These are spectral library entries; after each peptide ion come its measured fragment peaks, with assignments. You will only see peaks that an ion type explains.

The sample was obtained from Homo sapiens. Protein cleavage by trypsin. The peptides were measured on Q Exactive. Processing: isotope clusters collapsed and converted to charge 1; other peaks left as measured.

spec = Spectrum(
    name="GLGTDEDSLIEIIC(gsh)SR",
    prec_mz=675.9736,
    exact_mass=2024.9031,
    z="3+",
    ms2=[(143.117,84,"a2"),(159.075,4,"internal-GT"),(171.112,29,"b2"),(175.118,10,"y1"),(200.138,17,"a3"),(215.138,12,"internal-IE-28"),(217.081,5,"internal-TD"),(228.133,18,"b3"),(243.133,11,"internal-IE"),(245.076,10,"internal-DE"),(256.093,5,"internal-GTD-18"),(262.150,11,"y2"),(274.100,4,"internal-GTD"),(316.149,3,"internal-DSL"),(360.103,4,"internal-DED"),(670.224,39,"y3"),(757.296,5,"b8-18"),(783.309,65,"y4"),(870.374,14,"b9-18"),(888.397,8,"b9"),(896.394,98,"y5"),(1025.435,100,"y6"),(1112.509,5,"b11-18"),(1138.519,54,"y7"),(1251.599,5,"y8"),(1338.634,3,"y9"),(1453.650,7,"y10")]
)
Posterior probability: 0.90

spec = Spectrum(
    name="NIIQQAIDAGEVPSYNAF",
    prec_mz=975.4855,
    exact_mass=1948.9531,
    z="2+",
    ms2=[(166.085,4,"y1"),(167.080,4,"internal-PS-18"),(185.091,10,"internal-PS"),(186.086,11,"internal-NA"),(200.138,18,"a2"),(228.133,23,"b2"),(237.122,5,"y2"),(242.149,11,"internal-IQ"),(244.092,4,"internal-DAG"),(250.119,4,"internal-YN-28"),(257.122,9,"internal-QQ"),(278.111,6,"internal-YN"),(328.160,4,"internal-QQA"),(330.144,5,"internal-PSY-18"),(341.218,17,"b3"),(348.154,5,"internal-PSY"),(351.166,4,"y3"),(428.214,6,"internal-QAID"),(441.243,6,"internal-IQQA"),(462.196,24,"internal-PSYN"),(533.232,44,"internal-PSYNA"),(597.343,6,"b5"),(668.366,31,"b6"),(681.289,19,"y6-17"),(698.310,100,"y6"),(764.424,5,"b7-17"),(781.439,7,"b7"),(797.386,12,"y7"),(967.511,5,"b9"),(1024.544,6,"b10"),(1153.579,5,"b11"),(1252.637,12,"b12")]
)
Posterior probability: 0.99